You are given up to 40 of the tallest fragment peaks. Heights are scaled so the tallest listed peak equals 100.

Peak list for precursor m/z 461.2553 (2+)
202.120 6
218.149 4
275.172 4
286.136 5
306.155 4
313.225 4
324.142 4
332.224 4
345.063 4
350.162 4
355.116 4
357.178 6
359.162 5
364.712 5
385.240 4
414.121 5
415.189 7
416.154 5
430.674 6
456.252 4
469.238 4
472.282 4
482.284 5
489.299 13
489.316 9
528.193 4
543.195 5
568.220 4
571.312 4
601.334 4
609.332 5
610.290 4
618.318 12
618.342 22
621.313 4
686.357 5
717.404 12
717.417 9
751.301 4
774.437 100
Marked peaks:
218.149,y2
275.172,y3
489.299,y5
618.342,y6
717.417,y7
774.437,y8
472.282,y5-NH3
686.357,b7-H2O
Call: FGVELTGAK [0.99]
Modified residues: none
Calculated monoisotopic mass: 920.4967 Da
Residues whose order the peaks leave open: L5-T6, A8-K9

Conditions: Sample species: Caulobacter vibrioides NA1000. Experimental condition: strain: NA1000; material: whole cells. Enzymatic digestion was performed using trypsin. Source instrument: timsTOF Pro.